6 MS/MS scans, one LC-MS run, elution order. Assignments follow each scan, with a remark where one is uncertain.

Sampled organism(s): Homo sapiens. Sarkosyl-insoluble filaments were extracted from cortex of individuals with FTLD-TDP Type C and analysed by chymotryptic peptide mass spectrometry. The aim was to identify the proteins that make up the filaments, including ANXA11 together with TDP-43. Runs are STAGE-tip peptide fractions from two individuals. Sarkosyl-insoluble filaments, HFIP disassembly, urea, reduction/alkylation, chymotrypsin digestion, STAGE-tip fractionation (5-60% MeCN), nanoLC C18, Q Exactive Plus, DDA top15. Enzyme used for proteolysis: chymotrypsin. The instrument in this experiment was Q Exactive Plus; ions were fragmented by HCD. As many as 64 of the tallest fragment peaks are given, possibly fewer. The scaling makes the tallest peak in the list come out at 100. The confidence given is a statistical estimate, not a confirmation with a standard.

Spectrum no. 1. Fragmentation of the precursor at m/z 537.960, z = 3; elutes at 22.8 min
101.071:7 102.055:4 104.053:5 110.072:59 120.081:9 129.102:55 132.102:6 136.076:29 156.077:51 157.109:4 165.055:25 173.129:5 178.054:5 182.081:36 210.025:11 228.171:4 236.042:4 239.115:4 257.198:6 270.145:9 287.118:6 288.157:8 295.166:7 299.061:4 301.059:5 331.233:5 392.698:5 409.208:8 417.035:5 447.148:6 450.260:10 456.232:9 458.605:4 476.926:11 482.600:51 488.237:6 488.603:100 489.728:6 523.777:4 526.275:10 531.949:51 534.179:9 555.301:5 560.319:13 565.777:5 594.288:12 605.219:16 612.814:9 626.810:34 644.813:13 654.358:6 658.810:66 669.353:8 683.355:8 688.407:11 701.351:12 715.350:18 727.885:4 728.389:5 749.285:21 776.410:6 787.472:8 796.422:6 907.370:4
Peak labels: 101.071 = imm. Q | 110.072 = imm. H | 120.081 = imm. F | 156.077 = b3-NH3^2 | 450.260 = internal-GHVR | 456.232 = b4 | 531.949 = precursor-NH3^3 | 555.301 = b5 | 654.358 = b6 | 727.885 = y13^2 | 728.389 = y13^2 isotope
Plausible peptides:
- RNGQVVGHVRRADF isolated at M+1 - 40%

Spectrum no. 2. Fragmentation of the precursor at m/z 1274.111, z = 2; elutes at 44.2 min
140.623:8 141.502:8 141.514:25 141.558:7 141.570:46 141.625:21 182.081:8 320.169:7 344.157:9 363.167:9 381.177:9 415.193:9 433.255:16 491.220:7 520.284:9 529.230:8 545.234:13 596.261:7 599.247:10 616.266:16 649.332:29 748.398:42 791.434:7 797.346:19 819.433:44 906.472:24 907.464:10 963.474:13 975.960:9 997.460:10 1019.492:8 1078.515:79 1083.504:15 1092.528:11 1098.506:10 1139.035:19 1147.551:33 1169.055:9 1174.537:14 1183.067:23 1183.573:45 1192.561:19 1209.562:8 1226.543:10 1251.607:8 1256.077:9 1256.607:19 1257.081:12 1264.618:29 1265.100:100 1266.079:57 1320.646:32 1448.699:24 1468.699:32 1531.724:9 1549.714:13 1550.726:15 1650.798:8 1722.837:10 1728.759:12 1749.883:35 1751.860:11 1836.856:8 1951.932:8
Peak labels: 182.081 = y1 | 320.169 = b2 | 344.157 = internal-SQQ | 363.167 = y3-H2O | 381.177 = y3 | 415.193 = internal-GDNK | 433.255 = b3 | 491.220 = y4-H2O | 520.284 = b4 | 596.261 = y5 | 649.332 = b5 | 748.398 = b6 | 791.434 = a7 | 797.346 = y7 | 819.433 = b7 | 906.472 = b8 | 963.474 = b9 | 997.460 = y9 | 1019.492 = b19^2 | 1078.515 = b10 | 1083.504 = b20^2 | 1098.506 = y10 | 1139.035 = b21-NH3^2 | 1147.551 = b21^2 | 1174.537 = b11-H2O | 1183.067 = b22^2 | 1183.573 = b22^2 isotope | 1192.561 = b11 | 1209.562 = y11-NH3 | 1226.543 = y11 | 1264.618 = precursor-H2O^2 | 1265.100 = precursor-NH3^2 | 1320.646 = b12 | 1448.699 = b13 | 1468.699 = y13 | 1531.724 = b14-H2O | 1650.798 = b15 | 1749.883 = b16
Plausible peptides:
- RYLSEVASGDNKQTTVSNSQQAY isolated at M+1 - 99%
Chemical formula: C106H168N32O41
Share of listed intensity explained: 68%
Order not shown by the fragments: R1-Y2, S17-N18

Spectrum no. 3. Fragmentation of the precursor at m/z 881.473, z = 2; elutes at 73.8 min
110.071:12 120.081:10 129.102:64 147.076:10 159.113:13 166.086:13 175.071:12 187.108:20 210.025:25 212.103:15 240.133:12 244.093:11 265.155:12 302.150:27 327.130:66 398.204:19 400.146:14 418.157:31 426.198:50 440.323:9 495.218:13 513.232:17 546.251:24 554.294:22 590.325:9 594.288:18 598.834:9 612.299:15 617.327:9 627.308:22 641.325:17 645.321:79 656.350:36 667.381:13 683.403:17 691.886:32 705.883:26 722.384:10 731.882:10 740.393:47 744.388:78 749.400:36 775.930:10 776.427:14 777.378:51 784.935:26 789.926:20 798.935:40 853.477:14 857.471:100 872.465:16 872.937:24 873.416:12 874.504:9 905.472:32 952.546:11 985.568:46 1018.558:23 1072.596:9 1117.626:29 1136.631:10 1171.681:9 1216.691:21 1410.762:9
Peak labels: 120.081 = imm. F | 147.076 = a2 | 159.113 = internal-VS-CO | 166.086 = y1 | 175.071 = b2 | 187.108 = internal-VS | 212.103 = internal-PN | 244.093 = internal-GGE | 265.155 = y2 | 327.130 = internal-PND | 400.146 = b5-H2O | 418.157 = b5 | 426.198 = internal-PNDV | 440.323 = internal-KVVL | 513.232 = internal-PNDVS | 546.251 = b6 | 590.325 = b12-NH3^2 | 598.834 = b12^2 | 612.299 = internal-PNDVSV | 617.327 = a7 | 627.308 = b7-H2O | 645.321 = b7 | 656.350 = b13^2 | 705.883 = b14^2 | 740.393 = b15-H2O^2 | 744.388 = b8 | 749.400 = b15^2 | 777.378 = y7 | 789.926 = b16-H2O^2 | 798.935 = b16^2 | 857.471 = b9 | 872.465 = precursor-H2O^2 | 905.472 = y8 | 985.568 = b10 | 1018.558 = y9 | 1117.626 = y10 | 1216.691 = y11 | 1410.762 = b14
Plausible peptides:
- SSGGEKVVLKPNDVSVF - 99%
Chemical formula: C78H128N20O26
Share of listed intensity explained: 70%
Order not shown by the fragments: G3-E5, P11-N12

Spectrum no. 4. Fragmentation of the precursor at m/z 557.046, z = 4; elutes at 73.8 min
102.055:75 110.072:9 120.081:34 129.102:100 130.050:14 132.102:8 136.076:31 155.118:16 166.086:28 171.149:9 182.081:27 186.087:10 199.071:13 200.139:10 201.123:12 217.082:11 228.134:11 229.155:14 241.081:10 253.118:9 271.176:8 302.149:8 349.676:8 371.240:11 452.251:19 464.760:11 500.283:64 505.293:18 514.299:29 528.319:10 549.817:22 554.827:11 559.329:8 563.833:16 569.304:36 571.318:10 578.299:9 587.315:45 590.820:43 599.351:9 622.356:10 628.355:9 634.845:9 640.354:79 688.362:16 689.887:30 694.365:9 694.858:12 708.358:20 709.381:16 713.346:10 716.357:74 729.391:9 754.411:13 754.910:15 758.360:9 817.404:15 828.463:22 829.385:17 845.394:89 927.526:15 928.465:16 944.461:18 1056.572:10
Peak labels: 102.055 = imm. E | 136.076 = imm. Y | 182.081 = y1 | 199.071 = internal-ES-H2O | 200.139 = internal-KA | 217.082 = internal-ES | 253.118 = y2 | 271.176 = internal-KAA | 349.676 = b6-H2O^2 | 371.240 = b3 | 452.251 = y4 | 500.283 = b4 | 569.304 = b5-H2O | 587.315 = b5 | 590.820 = y11^2 | 622.356 = y6 | 640.354 = y12^2 | 688.362 = a6 | 689.887 = y13^2 | 708.358 = b12^2 | 709.381 = y7 | 716.357 = b6 | 754.411 = y14^2 | 754.910 = y14^2 isotope | 817.404 = a7 | 845.394 = b7 | 944.461 = b8
Plausible peptides:
- RITESEEVVSREVSGIKAAY isolated at M+2 - 99%
Chemical formula: C95H159N27O34
Share of listed intensity explained: 58%
Order not shown by the fragments: R1-T3, S10-E12, G15-I16, K17-A18

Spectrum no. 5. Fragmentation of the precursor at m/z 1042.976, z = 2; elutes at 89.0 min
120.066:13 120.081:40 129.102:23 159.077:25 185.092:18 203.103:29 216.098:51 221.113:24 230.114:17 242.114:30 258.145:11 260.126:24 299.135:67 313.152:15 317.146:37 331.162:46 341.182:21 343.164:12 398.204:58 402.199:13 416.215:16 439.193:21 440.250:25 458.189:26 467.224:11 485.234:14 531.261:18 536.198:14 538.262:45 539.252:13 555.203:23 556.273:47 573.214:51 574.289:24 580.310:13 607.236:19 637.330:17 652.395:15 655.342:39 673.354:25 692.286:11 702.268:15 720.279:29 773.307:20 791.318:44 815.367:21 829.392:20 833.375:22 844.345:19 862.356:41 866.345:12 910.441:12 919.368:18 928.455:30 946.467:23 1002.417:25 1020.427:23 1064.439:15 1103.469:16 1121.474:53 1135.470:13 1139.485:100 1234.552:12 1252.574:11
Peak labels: 120.066 = y1 | 120.081 = imm. F | 159.077 = internal-SA | 185.092 = internal-PS | 203.103 = y2-H2O | 216.098 = b2 | 221.113 = y2 | 230.114 = internal-QT | 258.145 = internal-VSA | 260.126 = y3-H2O | 299.135 = b3-H2O | 317.146 = b3 | 331.162 = y4-H2O | 343.164 = internal-PSAS | 398.204 = b4-H2O | 402.199 = y5-H2O | 416.215 = b4 | 458.189 = internal-PSASD | 485.234 = b5-H2O | 556.273 = b6-H2O | 573.214 = internal-PSASDD | 574.289 = b6 | 655.342 = b7-H2O | 673.354 = b7 | 815.367 = b8-H2O | 833.375 = b8 | 866.345 = y9-H2O | 928.455 = b9-H2O | 946.467 = b9 | 1121.474 = y12-H2O | 1139.485 = y12 | 1234.552 = y13-H2O | 1252.574 = y13
Plausible peptides:
- SQTVSAVC[Carbamidomethyl]LPSASDDFAAGTT - 90%
Chemical formula: C86H137N23O35S
Share of listed intensity explained: 61%
Order not shown by the fragments: S1-Q2, S5-A6, P10-G19

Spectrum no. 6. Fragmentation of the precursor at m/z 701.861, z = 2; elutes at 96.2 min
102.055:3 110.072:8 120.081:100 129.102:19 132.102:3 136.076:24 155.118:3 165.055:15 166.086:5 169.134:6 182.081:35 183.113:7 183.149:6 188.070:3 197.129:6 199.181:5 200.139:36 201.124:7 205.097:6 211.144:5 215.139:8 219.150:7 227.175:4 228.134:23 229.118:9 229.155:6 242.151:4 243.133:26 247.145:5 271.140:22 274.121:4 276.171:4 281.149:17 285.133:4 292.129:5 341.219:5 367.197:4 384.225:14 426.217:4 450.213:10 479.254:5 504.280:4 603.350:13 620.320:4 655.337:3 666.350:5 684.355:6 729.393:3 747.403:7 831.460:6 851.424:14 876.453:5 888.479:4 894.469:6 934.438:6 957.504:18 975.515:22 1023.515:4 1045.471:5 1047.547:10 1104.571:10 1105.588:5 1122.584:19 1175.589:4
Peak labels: 102.055 = imm. E | 120.081 = imm. F | 136.076 = imm. Y | 182.081 = y1 | 201.124 = a2 | 219.150 = internal-FV-CO | 229.118 = b2 | 247.145 = internal-FV | 276.171 = internal-FK | 281.149 = y2 | 292.129 = internal-GSF | 479.254 = b9-H2O^2 | 504.280 = b4 | 603.350 = b5 | 831.460 = b7 | 888.479 = b8 | 957.504 = b9-H2O | 975.515 = b9 | 1104.571 = b10-H2O | 1122.584 = b10
Plausible peptides:
- LDFKVVEGSFVY - 90%
Chemical formula: C68H99N13O19
Share of listed intensity explained: 47%
Order not shown by the fragments: L1-D2, F3-K4, V6-E7